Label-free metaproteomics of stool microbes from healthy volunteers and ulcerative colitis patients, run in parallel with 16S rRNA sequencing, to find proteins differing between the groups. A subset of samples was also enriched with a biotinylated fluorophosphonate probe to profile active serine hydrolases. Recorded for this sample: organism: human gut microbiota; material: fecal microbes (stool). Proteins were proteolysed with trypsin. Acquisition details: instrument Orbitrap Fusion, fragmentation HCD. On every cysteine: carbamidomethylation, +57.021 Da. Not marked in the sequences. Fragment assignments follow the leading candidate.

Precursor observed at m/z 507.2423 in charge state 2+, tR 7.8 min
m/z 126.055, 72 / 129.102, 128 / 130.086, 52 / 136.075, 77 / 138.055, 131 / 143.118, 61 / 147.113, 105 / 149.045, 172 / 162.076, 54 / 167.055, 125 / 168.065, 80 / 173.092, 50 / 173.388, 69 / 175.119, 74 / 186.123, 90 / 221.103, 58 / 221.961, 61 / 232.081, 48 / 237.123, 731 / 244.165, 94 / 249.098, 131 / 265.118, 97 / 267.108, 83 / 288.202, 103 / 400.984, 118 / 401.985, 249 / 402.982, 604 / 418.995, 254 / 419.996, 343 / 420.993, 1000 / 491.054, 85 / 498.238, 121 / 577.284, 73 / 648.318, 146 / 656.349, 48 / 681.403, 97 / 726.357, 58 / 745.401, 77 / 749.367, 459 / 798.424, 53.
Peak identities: y1 +K at 147.113, y5 at 577.284, y6 +A at 648.318, y7 +T at 749.367, b2 +TY at 265.118, y1-H2O at 129.102, y1-NH3 at 130.086, a2 at 237.123, precursor-H2O^2+ at 498.238, imm. Y at 136.075
Putative peptide: TYTAEETAK [0.98]
Chemical formula: C43H68N10O18; Calculated mass: 1012.4713 Da; Bond coverage: 4 of 8; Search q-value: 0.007